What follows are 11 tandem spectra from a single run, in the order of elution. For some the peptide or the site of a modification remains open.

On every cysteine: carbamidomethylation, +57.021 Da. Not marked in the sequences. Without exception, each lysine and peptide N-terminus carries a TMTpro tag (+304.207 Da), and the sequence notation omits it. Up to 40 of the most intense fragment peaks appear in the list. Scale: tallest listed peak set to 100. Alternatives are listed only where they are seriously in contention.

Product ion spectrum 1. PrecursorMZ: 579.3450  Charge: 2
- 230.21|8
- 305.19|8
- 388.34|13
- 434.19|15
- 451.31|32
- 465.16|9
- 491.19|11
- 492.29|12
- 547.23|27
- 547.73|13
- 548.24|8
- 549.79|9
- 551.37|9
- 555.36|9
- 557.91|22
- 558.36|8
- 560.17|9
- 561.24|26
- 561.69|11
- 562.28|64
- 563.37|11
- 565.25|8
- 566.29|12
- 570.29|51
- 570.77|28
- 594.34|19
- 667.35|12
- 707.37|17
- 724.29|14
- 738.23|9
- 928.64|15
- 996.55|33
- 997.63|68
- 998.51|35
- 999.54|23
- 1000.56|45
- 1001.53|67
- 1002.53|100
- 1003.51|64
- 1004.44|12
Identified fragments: 724.29: y6 | 434.19: b1 | 547.23: b2 | 465.16: y4-NH3 | 594.34: y5-NH3 | 707.37: y6-NH3 | 570.29: p-H2O++
Candidate: ELEIPPR
Confidence: likely, 75%

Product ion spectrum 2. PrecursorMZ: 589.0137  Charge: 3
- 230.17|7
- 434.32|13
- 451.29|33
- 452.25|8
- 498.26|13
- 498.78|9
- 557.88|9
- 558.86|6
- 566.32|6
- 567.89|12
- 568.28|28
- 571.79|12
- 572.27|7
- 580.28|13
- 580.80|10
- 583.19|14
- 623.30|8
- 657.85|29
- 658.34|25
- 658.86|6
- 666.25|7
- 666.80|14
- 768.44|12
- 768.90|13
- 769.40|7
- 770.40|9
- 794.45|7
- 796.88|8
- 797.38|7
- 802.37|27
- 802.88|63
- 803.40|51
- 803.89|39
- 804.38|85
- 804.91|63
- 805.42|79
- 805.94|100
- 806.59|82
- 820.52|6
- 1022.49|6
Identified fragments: 451.29: y1 | 566.32: y2 | 623.30: y3 | 770.40: y4 | 666.80: y6++ | 498.26: b3++ | 571.79: b4++ | 434.32: b1 or y1-NH3 | 583.19: p-H2O+++ | 452.25: y1 M+1
Candidate: EKEFGDK
Confidence: probable, 90%
Modifications: only the fixed ones; Chemical formula: C61[13C]21H132N12[15N]6O23; Calculated monoisotopic mass: 1764.0239 Da; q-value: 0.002; From protein: Peroxiredoxin-like 2A (PRXL2A, Q9BRX8)

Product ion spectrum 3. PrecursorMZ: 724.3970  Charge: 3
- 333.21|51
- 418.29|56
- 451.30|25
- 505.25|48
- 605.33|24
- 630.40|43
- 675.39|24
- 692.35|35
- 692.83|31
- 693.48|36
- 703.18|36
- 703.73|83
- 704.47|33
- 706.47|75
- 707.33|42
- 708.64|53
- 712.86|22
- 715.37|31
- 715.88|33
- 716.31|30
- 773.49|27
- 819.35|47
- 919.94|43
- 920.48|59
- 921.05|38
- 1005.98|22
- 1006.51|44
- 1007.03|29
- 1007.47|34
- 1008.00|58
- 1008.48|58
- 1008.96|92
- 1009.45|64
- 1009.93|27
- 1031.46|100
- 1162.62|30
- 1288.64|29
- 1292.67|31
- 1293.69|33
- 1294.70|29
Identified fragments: 333.21: y3 | 1009.45: y6 | 505.25: b2 | 693.48: b4 | 1162.62: b9 | 920.48: b12++ | 675.39: b4-H2O
Candidate: SISTSGPLDKEDTGR
Confidence: probable, 90%
Modifications: only the fixed ones; Chemical formula: C79[13C]14H157N21[15N]4O33; Calculated monoisotopic mass: 2170.1727 Da; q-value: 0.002; From protein: C-myc promoter-binding protein (DENND4A, Q7Z401)

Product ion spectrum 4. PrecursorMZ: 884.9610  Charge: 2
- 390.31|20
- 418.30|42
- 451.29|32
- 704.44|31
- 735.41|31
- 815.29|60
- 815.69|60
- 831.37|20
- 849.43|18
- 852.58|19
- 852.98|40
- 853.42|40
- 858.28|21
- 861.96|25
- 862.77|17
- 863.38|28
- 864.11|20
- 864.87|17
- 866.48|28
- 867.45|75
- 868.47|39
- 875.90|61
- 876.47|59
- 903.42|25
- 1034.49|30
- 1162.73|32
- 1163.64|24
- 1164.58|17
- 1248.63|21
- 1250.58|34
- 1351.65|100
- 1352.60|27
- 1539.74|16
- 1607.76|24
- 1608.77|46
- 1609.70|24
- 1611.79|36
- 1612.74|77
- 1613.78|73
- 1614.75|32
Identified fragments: 903.42: y9 | 1034.49: y10 | 1250.58: y12 | 1351.65: y13 | 418.30: b1 | 735.41: b4 | 866.48: b5 | 849.43: b5-NH3 | 390.31: a1 | 875.90: p-H2O++ | 1352.60: y13 M+1
Candidate: ITSEMGSASQANIR
Confidence: probable, 90%
Modifications: only the fixed ones; Chemical formula: C66[13C]7H126N20[15N]2O26S; Calculated monoisotopic mass: 1767.9110 Da; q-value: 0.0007; From protein: HEAT repeat-containing protein 1 (HEATR1, Q9H583)

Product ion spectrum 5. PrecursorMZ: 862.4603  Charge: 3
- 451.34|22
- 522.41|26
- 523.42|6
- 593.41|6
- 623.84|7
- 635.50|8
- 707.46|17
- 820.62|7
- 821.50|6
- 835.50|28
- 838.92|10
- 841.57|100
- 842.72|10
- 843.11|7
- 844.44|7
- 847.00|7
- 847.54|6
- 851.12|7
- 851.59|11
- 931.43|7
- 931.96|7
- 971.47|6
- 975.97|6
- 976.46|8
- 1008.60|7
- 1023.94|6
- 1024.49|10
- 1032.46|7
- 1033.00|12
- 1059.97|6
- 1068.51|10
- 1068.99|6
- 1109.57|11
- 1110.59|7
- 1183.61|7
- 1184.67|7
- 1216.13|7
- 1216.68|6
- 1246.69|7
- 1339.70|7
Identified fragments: 451.34: y1 | 522.41: y2 | 635.50: y3 | 1008.60: y6 | 1109.57: y7 | 1246.69: y8 | 623.84: y8++ | 971.47: b6 | 1183.61: b8 | 1339.70: b10 | 847.00: b13++ | 975.97: b15++ | 1033.00: b16++ | 1068.51: b17++ | 1110.59: y7 M+1
Candidate: AM[Oxidation]GDYLIVGVHTDEEIAK
Confidence: confident, 99%
Modifications: oxidation on M2; Chemical formula: C102[13C]14H187N23[15N]4O36S; Calculated monoisotopic mass: 2584.3704 Da; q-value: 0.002; From protein: Ethanolamine-phosphate cytidylyltransferase (PCYT2, Q99447)

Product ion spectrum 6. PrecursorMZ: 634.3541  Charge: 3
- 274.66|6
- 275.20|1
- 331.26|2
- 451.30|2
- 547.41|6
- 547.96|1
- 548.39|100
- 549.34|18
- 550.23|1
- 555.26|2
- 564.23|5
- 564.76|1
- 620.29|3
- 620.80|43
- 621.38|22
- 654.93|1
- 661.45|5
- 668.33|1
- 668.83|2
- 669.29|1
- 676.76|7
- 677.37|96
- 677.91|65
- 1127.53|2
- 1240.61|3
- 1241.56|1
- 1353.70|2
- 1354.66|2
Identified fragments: 451.30: y1 | 548.39: y2 | 274.66: y2++ | 661.45: y3 | 1127.53: b7 | 564.23: b7++ | 1240.61: b8 | 620.80: b8++ | 1353.70: b9 | 677.37: b9++ | 549.34: y2 M+1 | 1241.56: b8 M+1 | 1354.66: b9 M+1
Candidate: ETFEDSNLIPK
Confidence: probable, 90%
Modifications: only the fixed ones; Chemical formula: C73[13C]14H139N15[15N]4O27; Calculated monoisotopic mass: 1900.0439 Da; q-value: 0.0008; From protein: Asparagine synthetase [glutamine-hydrolyzing] (ASNS, P08243)

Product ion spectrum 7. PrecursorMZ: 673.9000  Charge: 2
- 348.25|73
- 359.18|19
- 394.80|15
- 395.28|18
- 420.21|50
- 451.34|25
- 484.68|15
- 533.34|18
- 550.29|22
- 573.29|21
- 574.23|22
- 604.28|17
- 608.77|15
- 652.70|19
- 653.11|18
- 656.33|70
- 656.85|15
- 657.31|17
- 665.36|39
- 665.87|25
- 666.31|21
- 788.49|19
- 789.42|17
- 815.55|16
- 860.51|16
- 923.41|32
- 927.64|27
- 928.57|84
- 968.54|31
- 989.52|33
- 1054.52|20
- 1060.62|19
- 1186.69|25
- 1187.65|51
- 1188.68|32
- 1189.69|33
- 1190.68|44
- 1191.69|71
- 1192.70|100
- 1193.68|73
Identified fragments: 359.18: y3 | 927.64: y9 | 420.21: b1 | 533.34: b2 | 604.28: b3 | 788.49: b5
Candidate: DLALAAEALR
Confidence: probable, 90%
Modifications: only the fixed ones; Chemical formula: C53[13C]7H104N14[15N]2O18; Calculated monoisotopic mass: 1345.7890 Da; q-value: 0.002; From protein: 5-taurinomethyluridine-[tRNA] synthase subunit GTPB3, mitochondrial (GTPBP3, Q969Y2)

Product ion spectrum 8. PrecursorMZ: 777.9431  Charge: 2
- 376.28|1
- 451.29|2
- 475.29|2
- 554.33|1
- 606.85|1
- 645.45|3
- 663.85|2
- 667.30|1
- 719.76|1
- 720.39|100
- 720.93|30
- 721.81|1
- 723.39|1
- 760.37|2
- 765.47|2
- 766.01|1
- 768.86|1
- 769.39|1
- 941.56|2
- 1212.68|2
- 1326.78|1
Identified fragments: 376.28: b1 | 475.29: b2 | 645.45: b4 | 941.56: b7 | 1212.68: b10 | 1326.78: b11 | 667.30: y7-H2O | 765.47: y8-NH3
Candidate: AVGLQPAGDVNLP
Confidence: probable, 90%
Modifications: only the fixed ones; Chemical formula: C63[13C]7H116N16[15N]2O21; Calculated monoisotopic mass: 1553.8738 Da; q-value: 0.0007; From protein: Outer kinetochore KNL1 complex subunit ZWINT (ZWINT, O95229)

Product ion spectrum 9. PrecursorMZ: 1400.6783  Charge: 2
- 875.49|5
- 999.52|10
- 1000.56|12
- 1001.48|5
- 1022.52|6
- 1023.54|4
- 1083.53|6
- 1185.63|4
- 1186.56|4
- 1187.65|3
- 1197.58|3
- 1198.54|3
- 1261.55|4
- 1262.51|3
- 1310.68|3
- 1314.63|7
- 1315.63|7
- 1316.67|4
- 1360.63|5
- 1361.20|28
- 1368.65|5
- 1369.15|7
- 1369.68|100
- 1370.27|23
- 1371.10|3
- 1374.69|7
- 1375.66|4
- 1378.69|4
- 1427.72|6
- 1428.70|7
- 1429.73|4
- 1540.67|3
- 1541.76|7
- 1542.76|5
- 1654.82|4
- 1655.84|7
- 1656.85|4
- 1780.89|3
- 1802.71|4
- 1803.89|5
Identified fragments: 999.52: y8 | 875.49: b5 | 1022.52: b6 | 1185.63: b7 | 1314.63: b8 | 1427.72: b9 | 1540.67: b10 | 1654.82: b11 | 1023.54: b6 M+1 | 1315.63: b8 M+1
Candidate: EQQNAFYEILNM[Oxidation]PNLNEEQR
Confidence: probable, 90%
Modifications: oxidation on M12; Chemical formula: C114[13C]7H187N31[15N]2O41S; Calculated monoisotopic mass: 2799.3458 Da; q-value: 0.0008; From protein: Immunoglobulin G-binding protein A (spa, P38507)

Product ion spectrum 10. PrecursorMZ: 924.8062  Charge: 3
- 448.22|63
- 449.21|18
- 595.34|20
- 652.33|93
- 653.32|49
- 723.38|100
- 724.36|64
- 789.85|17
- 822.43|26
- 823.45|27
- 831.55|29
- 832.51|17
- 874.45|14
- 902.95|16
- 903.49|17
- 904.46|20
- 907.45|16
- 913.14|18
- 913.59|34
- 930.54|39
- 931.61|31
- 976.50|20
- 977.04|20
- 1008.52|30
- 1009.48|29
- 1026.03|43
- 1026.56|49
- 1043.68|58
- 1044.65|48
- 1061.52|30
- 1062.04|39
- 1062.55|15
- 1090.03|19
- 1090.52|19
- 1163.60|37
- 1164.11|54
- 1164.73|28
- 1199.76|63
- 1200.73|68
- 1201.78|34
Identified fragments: 448.22: y4 | 595.34: y5 | 652.33: y6 | 723.38: y7 | 822.43: y8 | 1008.52: y10 | 831.55: b6 | 930.54: b7 | 1043.68: b8 | 1199.76: b10 | 976.50: b17++ | 1026.03: b18++ | 1061.52: b19++ | 1090.03: b20++ | 913.14: y18-H2O++ | 823.45: b14-H2O++ | 874.45: b15-H2O++ or b15-NH3++ | 449.21: y4 M+1 | 653.32: y6 M+1 | 1044.65: b8 M+1
Candidate: LAGADVVLGVEM[Oxidation]TSTGEVAGFGESR
Confidence: probable, 90%
Modifications: oxidation on M12; Chemical formula: C112[13C]7H195N29[15N]2O42S; Calculated monoisotopic mass: 2771.3972 Da; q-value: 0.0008; From protein: Multifunctional protein CAD (CAD, P27708)

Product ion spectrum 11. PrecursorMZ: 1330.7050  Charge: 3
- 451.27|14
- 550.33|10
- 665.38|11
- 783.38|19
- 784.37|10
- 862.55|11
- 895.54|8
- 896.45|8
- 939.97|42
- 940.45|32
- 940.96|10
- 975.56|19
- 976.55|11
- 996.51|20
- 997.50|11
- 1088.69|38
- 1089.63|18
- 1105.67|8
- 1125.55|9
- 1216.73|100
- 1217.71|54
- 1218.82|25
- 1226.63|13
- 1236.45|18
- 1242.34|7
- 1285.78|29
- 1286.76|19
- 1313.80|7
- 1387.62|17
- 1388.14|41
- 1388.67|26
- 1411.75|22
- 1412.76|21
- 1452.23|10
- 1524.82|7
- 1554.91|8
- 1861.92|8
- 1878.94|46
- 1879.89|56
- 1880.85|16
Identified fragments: 451.27: y1 | 550.33: y2 | 665.38: y3 | 895.54: y5 | 996.51: y6 | 1125.55: y7 | 1226.63: y8 | 1411.75: y10 | 1524.82: y11 | 1878.94: y14 | 939.97: y14++ | 1388.14: y22++ | 862.55: b5 | 975.56: b6 | 1088.69: b7 | 1216.73: b8 | 1554.91: b11 | 1861.92: y14-NH3 | 976.55: b6 M+1 | 997.50: y6 M+1 | 1089.63: b7 M+1 | 1217.71: b8 M+1 | 1412.76: y10 M+1 | 1879.89: y14 M+1
Candidate: STLQQLLQLPQGEEEIPEQIANTETTEDVK
Confidence: confident, 99%
Modifications: only the fixed ones; Chemical formula: C160[13C]14H287N39[15N]4O62; Calculated monoisotopic mass: 3989.0978 Da; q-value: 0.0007; From protein: Condensin complex subunit 1 (NCAPD2, Q15021)

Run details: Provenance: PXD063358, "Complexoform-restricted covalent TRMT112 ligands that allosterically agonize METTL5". The material is from Homo sapiens. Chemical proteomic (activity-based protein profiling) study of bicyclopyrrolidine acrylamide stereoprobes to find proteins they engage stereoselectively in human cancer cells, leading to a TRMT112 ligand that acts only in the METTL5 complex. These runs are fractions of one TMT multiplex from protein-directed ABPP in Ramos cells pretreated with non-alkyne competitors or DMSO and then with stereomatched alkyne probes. Recorded for this sample: strain: Ramos; material: cells; extract: streptavidin enrichment of probe-labelled proteins (protein-directed ABPP); method: TMT multiplex, MS3, Orbitrap; multiplexed conditions: DMSO or competitors FWG-1A, FWG-1B, FWG-2A, FWG-2B (50 µM, 3 h) followed by alkyne probes FWG-3A, FWG-3B, FWG-4A, FWG-4B (10 µM, 1 h); fraction: 06. Proteolysis: trypsin. How were the ions fragmented? By CID. MS2 resolution: low (0.5 m/z tolerance).